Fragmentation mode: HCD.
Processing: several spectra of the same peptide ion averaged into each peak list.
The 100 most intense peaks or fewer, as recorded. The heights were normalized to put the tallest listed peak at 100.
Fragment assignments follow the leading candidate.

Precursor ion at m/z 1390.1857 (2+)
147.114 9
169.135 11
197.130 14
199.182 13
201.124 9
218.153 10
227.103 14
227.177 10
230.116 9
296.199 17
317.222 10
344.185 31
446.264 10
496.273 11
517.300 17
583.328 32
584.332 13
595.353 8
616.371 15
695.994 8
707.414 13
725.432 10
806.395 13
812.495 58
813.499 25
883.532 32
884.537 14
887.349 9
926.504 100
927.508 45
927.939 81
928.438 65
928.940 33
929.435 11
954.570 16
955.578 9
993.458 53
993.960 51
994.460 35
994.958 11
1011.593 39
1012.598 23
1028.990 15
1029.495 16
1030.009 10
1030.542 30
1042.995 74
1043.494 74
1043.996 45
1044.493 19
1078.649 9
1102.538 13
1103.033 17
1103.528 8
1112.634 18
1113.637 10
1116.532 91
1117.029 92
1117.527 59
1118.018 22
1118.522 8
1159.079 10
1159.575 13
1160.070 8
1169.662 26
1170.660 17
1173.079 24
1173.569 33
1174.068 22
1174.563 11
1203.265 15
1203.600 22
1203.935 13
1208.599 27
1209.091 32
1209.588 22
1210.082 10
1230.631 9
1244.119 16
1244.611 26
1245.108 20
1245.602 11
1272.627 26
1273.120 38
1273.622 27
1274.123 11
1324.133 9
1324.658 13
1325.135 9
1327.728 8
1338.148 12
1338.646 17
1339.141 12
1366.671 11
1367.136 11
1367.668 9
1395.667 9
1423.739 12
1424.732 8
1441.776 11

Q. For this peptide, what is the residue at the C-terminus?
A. Lysine [K].

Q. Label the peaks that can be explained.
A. 147.114 is y1+, 218.153 is y2+, 317.222 is y3+, 446.264 is y4+, 517.300 is y5+, 616.371 is y6+, 812.495 is y8+, 883.532 is y9+, 954.570 is y10+, 1011.593 is y11+, 1112.634 is y12+, 1169.662 is y13+, 1327.728 is y15+, 1441.776 is y17+, 201.124 is y2-NH3+, 1324.658 is y29-H2O++, 1325.135 is y29-NH3++, 230.116 is int(TGA), 296.199 is int(PVV), 496.273 is int(PVVAE), 595.353 is int(PVVAEV), 813.499 is y8+ isotope, 884.537 is y9+ isotope, 955.578 is y10+ isotope, 1012.598 is y11+ isotope, 1113.637 is y12+ isotope, 1170.660 is y13+ isotope

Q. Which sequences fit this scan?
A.
1. LEGADM[+15.9949]VFIAAGM[+15.9949]GGGTGTGAAPVVAEVAK 99%

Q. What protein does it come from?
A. Cell division protein FtsZ (ftsZ, P0A9A6), residues 92 to 121.